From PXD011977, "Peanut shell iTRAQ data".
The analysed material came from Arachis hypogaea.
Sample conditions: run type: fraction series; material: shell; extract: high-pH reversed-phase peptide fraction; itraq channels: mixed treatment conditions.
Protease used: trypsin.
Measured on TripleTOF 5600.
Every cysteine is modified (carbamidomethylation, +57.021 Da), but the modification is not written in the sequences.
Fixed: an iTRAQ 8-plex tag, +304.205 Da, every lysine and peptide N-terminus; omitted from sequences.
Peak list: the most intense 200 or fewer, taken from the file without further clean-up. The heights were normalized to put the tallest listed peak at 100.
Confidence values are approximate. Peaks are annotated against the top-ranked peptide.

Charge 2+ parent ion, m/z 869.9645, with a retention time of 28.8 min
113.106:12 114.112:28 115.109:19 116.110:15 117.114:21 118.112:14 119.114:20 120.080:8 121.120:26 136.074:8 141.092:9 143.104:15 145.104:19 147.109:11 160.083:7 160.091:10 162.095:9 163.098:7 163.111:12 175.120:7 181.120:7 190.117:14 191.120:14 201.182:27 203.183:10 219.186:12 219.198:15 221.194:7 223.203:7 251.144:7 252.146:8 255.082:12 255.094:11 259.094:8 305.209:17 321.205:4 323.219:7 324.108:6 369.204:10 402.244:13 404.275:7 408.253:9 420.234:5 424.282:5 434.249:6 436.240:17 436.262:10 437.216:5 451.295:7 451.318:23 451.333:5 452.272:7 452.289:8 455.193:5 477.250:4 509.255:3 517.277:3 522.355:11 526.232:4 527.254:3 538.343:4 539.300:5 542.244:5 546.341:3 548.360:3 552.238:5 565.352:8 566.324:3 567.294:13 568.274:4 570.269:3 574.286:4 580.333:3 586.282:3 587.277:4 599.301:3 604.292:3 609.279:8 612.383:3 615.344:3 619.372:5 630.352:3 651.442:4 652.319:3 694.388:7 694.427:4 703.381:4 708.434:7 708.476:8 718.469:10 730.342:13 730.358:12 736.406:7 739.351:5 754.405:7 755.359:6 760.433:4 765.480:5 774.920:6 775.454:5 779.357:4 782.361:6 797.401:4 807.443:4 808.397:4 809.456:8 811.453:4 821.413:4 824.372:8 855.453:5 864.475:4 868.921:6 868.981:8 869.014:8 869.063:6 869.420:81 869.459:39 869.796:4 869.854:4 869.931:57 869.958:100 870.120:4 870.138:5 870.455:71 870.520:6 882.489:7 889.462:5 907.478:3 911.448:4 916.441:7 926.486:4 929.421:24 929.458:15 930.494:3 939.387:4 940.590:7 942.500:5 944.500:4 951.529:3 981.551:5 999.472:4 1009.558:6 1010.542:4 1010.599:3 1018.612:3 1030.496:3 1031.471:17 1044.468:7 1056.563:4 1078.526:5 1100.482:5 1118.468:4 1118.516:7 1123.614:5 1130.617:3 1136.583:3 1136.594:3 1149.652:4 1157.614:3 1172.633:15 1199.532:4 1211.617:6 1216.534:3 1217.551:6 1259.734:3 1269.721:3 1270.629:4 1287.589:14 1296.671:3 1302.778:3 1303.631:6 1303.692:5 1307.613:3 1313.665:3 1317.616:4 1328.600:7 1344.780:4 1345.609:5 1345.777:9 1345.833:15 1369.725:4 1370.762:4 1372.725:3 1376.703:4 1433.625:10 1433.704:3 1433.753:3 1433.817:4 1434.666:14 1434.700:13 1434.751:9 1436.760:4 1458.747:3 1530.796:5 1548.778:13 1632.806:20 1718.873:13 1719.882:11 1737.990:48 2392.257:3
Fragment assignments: 113.106 = reporter ion, 114.112 = reporter ion, 115.109 = reporter ion, 116.110 = reporter ion, 117.114 = reporter ion, 118.112 = reporter ion, 119.114 = reporter ion, 121.120 = reporter ion, 136.074 = imm Y, 408.253 = a1+, 436.262 = b1+, 451.318 = y1+, 522.355 = y2+, 539.300 = a2+, 567.294 = b2+, 730.358 = b3+, 869.958 = precursor++, 870.455 = precursor++ 13C, 916.441 = b4+, 1009.558 = y6+, 1031.471 = b5+, 1100.482 = b6-H2O+, 1118.516 = b6+, 1172.633 = y7+, 1199.532 = b7-H2O+, 1217.551 = b7+, 1303.692 = y8+
Proposed sequence: MMYWDSVAK (confidence 99%)
Modified residues: only the fixed ones | Molecular formula: C65[13C]14H123N17[15N]2O20S2 | Error: +5.8 ppm | Share of listed intensity explained: 27%